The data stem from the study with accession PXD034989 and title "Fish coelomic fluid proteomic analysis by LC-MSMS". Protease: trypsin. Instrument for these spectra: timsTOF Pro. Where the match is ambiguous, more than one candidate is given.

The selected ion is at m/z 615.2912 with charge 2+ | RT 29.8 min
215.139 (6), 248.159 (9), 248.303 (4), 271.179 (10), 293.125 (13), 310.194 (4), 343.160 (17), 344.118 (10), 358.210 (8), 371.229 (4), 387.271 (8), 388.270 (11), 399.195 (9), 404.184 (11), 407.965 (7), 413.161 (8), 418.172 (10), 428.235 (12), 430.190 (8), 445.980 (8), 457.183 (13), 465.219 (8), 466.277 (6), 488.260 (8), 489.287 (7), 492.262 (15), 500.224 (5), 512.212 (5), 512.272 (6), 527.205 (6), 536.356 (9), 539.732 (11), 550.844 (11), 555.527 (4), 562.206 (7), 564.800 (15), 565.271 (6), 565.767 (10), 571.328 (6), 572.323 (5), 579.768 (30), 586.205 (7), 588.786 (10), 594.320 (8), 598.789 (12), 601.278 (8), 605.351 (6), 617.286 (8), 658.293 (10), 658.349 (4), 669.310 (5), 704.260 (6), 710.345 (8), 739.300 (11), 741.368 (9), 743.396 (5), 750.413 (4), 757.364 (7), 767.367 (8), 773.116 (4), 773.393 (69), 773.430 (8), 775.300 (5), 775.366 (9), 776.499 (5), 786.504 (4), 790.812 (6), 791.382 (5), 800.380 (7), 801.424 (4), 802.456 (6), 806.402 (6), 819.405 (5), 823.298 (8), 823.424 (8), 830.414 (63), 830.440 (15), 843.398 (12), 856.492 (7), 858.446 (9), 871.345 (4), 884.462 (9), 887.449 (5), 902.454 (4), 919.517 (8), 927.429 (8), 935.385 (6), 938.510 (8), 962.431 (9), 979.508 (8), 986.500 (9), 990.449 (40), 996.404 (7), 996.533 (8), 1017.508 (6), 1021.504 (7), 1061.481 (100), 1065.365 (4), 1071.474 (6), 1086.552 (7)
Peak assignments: y3 +VLR 387.27, y6 +PC(cam)E 773.39, y7 +G 830.41, y8 +C(cam) 990.45, y9 +A 1061.48, y10++ +P 579.77, b5 457.18, y2-NH3 271.18
Best candidate: APAC(cam)GPC(cam)EVLR
Estimated probability: 99%
Runners-up: -
Molecular formula: C50H84N16O16S2; Calculated monoisotopic mass: 1228.5693 Da; Precursor error: -1.2 ppm; Intensity explained: 32%; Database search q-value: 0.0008